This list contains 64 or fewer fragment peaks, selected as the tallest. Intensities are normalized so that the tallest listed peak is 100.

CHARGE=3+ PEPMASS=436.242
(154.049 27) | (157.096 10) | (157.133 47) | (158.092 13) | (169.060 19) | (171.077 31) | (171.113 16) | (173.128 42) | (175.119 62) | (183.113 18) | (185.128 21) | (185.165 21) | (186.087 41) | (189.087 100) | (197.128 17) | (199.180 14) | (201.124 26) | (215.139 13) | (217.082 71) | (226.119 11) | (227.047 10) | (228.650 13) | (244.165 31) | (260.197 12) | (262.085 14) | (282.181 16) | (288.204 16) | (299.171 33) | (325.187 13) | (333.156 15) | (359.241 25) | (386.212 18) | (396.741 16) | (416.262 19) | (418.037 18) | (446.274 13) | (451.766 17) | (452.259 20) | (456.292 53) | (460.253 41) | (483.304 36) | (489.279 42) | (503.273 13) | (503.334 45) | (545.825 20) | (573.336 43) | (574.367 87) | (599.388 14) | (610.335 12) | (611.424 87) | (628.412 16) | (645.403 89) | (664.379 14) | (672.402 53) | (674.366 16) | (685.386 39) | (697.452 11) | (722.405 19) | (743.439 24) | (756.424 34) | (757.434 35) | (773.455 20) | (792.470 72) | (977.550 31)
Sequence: SEIGQFAASIRK, probability 99%
Mods: none | Explained intensity: 35% | Bond coverage: 6 of 11 | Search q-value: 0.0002 | Order taken from the database: S1-E2, G4-Q5, S9-K12
Fragment matches:
503.33 → y4+
574.37 → y5+
645.40 → y6+
792.47 → y7+
396.74 → y7++
977.55 → y9+
489.28 → y9++
545.83 → y10++
217.08 → b2+
451.77 → y8-H2O++
452.26 → y8-NH3++
189.09 → a2+
299.17 → internal-IGQ
333.16 → internal-GQF
Apparently also in the isolation window: VTVLGLDR, charge 2, m/z 436.76; its peaks: y1+ 175.12, b2+ 201.12, y4+ 460.25, y5+ 573.34, y6+ 672.40, y7+ 773.46

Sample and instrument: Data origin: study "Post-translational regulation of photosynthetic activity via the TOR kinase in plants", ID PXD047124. The specimen is from Nicotiana benthamiana. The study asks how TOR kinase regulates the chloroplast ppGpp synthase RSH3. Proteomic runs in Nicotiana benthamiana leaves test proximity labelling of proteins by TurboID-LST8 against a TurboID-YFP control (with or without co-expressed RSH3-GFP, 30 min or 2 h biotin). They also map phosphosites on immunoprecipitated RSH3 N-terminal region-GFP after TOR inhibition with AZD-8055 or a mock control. The proteins were cleaved with trypsin. Peptides were fragmented with HCD and the spectra were recorded on Q Exactive.